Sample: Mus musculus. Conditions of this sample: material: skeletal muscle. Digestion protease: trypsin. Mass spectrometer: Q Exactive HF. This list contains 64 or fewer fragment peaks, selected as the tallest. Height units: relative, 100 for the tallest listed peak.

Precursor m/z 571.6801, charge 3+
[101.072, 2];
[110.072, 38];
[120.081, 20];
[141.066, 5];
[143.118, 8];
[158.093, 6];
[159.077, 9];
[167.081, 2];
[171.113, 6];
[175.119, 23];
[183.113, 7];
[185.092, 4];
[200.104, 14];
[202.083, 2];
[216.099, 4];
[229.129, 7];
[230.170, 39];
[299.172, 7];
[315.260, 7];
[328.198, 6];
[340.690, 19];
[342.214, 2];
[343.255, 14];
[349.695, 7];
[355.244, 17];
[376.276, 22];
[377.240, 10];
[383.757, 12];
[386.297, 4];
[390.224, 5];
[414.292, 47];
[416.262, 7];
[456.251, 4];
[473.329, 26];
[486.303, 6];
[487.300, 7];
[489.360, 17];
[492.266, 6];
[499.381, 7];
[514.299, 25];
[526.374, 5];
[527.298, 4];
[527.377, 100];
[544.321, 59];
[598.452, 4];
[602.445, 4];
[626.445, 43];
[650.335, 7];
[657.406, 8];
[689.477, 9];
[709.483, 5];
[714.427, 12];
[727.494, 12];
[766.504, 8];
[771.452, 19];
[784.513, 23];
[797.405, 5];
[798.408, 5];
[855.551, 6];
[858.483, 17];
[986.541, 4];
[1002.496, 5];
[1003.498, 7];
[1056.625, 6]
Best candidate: (+229.16)-LALVTGASGGIGAAVAR
ID confidence: firm, 99%
Mods: a TMT 6/10/11-plex tag on the N-terminus
Calculated monoisotopic mass: 1712.0148 Da
Intensity explained: 65%
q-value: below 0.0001
From protein: Dehydrogenase/reductase SDR family member 11 (Dhrs11, Q3U0B3)
Protein positions: 13-29
Protein's organism: Mus musculus
Precursor neutral mass: 1712.018 Da
Marked peaks:
[101.072, 2] [n/a];
[110.072, 38] [n/a];
[120.081, 20] [n/a];
[141.066, 5] [TG-H2O internal];
[143.118, 8] [GI-CO internal];
[158.093, 6] [y1-NH3];
[159.077, 9] [TG internal];
[167.081, 2] [n/a];
[171.113, 6] [GI internal];
[175.119, 23] [y1];
[183.113, 7] [n/a];
[185.092, 4] [n/a];
[200.104, 14] [GAA internal];
[202.083, 2] [SGG internal];
[216.099, 4] [GAS internal];
[229.129, 7] [y2-NH3];
[230.170, 39] [tag ion];
[299.172, 7] [GIGA internal];
[315.260, 7] [a1];
[328.198, 6] [y3-NH3];
[340.690, 19] [n/a];
[342.214, 2] [n/a];
[343.255, 14] [b1];
[349.695, 7] [n/a];
[355.244, 17] [n/a];
[376.276, 22] [n/a];
[377.240, 10] [n/a];
[383.757, 12] [n/a];
[386.297, 4] [a2];
[390.224, 5] [n/a];
[414.292, 47] [b2];
[416.262, 7] [y4];
[456.251, 4] [n/a];
[473.329, 26] [n/a];
[486.303, 6] [n/a];
[487.300, 7] [y5];
[489.360, 17] [n/a];
[492.266, 6] [n/a];
[499.381, 7] [a3];
[514.299, 25] [n/a];
[526.374, 5] [n/a];
[527.298, 4] [y6-NH3];
[527.377, 100] [b3];
[544.321, 59] [y6];
[598.452, 4] [a4];
[602.445, 4] [n/a];
[626.445, 43] [b4];
[650.335, 7] [n/a];
[657.406, 8] [y7];
[689.477, 9] [n/a];
[709.483, 5] [b5-H2O];
[714.427, 12] [y8];
[727.494, 12] [b5];
[766.504, 8] [b6-H2O];
[771.452, 19] [y9];
[784.513, 23] [b6];
[797.405, 5] [n/a];
[798.408, 5] [n/a];
[855.551, 6] [b7];
[858.483, 17] [y10];
[986.541, 4] [y12];
[1002.496, 5] [n/a];
[1003.498, 7] [n/a];
[1056.625, 6] [b10]